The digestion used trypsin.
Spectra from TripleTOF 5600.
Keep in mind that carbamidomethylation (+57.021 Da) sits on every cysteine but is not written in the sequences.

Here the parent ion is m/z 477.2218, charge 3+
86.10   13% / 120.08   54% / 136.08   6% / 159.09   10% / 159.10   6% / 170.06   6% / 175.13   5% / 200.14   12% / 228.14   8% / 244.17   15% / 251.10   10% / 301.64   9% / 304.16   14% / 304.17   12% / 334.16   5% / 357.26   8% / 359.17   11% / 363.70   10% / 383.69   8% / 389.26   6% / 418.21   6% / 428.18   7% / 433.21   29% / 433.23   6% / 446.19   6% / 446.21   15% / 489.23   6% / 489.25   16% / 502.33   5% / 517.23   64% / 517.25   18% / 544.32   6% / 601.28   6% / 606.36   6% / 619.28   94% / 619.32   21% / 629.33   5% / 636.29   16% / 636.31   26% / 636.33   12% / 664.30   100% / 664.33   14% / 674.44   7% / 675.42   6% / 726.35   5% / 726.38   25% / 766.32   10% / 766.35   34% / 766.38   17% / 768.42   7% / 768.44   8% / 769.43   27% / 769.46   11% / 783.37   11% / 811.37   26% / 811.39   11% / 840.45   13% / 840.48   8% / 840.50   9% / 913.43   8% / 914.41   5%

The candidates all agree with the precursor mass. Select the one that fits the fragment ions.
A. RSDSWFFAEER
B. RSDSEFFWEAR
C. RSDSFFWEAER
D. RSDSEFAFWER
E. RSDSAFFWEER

RSDSAFFWEER, option E.

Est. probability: 99%
Annotated peaks:
imm. F	120.08
imm. W	159.09
y2	304.16
b3	359.17
b4-H2O	428.18
y3	433.21
b5	517.23
y4-H2O	601.28
y4	619.28
a6	636.31
b6	664.30
y5	766.35
b7	811.37